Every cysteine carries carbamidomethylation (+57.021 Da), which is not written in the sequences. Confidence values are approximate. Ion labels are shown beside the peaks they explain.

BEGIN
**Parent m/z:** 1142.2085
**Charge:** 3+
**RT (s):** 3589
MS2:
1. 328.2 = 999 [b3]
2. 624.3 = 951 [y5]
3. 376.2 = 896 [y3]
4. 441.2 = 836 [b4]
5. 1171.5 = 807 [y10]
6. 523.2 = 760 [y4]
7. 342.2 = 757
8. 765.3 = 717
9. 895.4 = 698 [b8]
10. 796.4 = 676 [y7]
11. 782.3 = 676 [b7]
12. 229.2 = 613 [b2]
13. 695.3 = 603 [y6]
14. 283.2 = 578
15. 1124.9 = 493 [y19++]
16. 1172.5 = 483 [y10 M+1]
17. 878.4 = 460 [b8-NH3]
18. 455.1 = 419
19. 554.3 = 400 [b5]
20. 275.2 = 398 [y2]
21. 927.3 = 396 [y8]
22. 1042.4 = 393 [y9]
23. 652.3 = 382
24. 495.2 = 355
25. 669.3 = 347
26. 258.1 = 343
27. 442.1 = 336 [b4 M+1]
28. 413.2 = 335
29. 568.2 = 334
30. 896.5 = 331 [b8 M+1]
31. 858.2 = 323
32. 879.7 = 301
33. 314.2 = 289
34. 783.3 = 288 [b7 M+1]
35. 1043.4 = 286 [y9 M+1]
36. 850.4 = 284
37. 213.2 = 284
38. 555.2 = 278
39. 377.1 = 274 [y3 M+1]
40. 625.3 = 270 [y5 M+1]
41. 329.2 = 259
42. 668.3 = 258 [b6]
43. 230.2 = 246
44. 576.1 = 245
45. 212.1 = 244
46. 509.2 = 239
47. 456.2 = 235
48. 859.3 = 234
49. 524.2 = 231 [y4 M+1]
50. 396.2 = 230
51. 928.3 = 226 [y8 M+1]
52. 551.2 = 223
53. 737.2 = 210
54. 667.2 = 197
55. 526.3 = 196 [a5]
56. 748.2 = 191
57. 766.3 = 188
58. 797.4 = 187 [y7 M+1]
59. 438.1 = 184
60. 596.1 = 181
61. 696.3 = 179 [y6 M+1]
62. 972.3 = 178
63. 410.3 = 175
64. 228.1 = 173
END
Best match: LDVLINNIPGGAPDTFDNCNIEDMTATFTQK
Probability: 0.99
Molecular formula: C147H230N38O52S2; Theoretical neutral mass: 3423.5963 Da; Intensity explained: 59%; Bonds covered: 17 of 30; Protein match: NADPH-dependent reductase BacG (bacG, P39644); Location: 83-113

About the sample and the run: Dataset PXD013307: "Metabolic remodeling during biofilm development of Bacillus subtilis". Organism: Bacillus subtilis subsp. subtilis NCIB 3610 = ATCC 6051 = DSM 10. Recorded for this sample: strain: NCIB 3610; material: pellicle biofilm cells; time: 28 h. Digestion: trypsin. Fragmented using HCD. Fragment masses are of low resolution, good to about 0.5 m/z.